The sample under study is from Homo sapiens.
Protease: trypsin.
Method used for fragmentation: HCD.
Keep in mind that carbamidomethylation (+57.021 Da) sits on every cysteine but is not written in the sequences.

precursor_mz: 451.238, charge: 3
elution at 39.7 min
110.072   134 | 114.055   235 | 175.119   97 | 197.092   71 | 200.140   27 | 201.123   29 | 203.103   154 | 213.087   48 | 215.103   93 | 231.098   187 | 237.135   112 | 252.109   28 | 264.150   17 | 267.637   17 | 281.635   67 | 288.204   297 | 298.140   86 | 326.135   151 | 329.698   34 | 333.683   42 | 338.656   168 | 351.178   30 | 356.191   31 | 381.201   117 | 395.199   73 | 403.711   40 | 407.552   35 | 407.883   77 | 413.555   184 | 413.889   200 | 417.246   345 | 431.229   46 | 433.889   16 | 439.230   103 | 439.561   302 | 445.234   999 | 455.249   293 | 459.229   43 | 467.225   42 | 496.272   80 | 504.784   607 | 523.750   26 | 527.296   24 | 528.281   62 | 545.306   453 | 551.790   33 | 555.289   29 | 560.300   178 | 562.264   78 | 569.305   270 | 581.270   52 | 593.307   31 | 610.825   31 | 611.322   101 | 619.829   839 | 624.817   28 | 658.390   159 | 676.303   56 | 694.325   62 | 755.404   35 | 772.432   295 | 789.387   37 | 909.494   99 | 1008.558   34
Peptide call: [Acetyl]-ATEVHNLQELR
ID confidence: 99%
Alternatives: none found
Formula: C57H94N18O20 | Share of listed intensity explained: 87% | Bond coverage: 10 of 10 | From protein: Golgin subfamily A member 7B (GOLGA7B, Q2TAP0) | Protein positions: 2-12 | Protein's organism: Homo sapiens | Order not shown by the fragments: none
Annotation:
Imm-H 110.072
b1 114.055
y1 175.119
b2-H2O 197.092
internal-TE-CO 203.103
internal-TE-H2O 213.087
b2 215.103
internal-TE 231.098
internal-VH 237.135
internal-HN 252.109
y4-H2O(2+) 264.150
b5-H2O(2+) 281.635
y2 288.204
b3-H2O 326.135
y5(2+) 329.698
b6-H2O(2+) 338.656
internal-VHN 351.178
internal-NLQ 356.191
b7-H2O(2+) 395.199
y10(3+) 413.555
y10(3+)+i 413.889
y3 417.246
precursor-H2O(3+) 445.234
y7(2+) 455.249
b8-H2O(2+) 459.229
internal-TEVH 467.225
y8-NH3(2+) 496.272
y8(2+) 504.784
b9-H2O(2+) 523.750
y4-H2O 527.296
y4-NH3 528.281
y4 545.306
y9-H2O(2+) 560.300
b5-H2O 562.264
y9(2+) 569.305
y10-H2O(2+) 610.825
y10-NH3(2+) 611.322
y10(2+) 619.829
y5 658.390
b6-H2O 676.303
y6-NH3 755.404
y6 772.432
b7-H2O 789.387
y7 909.494
y8 1008.558